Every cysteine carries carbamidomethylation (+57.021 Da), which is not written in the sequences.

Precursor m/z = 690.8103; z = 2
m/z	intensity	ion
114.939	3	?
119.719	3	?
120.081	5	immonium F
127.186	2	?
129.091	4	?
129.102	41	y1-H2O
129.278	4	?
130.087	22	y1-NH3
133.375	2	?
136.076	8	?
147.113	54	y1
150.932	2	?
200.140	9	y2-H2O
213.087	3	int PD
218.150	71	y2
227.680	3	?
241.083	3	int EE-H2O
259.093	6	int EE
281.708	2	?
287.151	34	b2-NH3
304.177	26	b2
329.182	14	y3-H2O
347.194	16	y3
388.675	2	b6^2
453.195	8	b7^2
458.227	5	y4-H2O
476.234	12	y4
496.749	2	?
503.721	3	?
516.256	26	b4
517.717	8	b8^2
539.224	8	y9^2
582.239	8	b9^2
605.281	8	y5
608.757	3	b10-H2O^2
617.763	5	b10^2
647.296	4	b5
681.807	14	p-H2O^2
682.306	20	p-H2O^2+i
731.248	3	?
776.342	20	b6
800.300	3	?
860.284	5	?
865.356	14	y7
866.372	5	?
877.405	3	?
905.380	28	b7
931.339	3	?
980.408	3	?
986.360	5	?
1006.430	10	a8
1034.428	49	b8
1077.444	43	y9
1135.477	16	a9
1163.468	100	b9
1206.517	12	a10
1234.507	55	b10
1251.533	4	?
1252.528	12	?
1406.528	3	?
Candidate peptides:
1. FRPDMEEEEAK (high, 99%)
Mods: none; Calculated mass: 1379.6027 Da; Precursor error: +2.4 ppm; Backbone bonds with an ion: 8 of 10; Protein match: Proteasome subunit beta type-7 (PSMB7, Q99436); Protein's organism: Homo sapiens; Measured neutral mass: 1379.606 Da; Stretches of unproven order: F1-R2, P3-D4

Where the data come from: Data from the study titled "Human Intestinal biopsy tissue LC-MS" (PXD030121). Species of origin: Homo sapiens. Enzyme used for proteolysis: trypsin. The mass spectrometer used was Orbitrap Exploris 480, with HCD as the fragmentation method.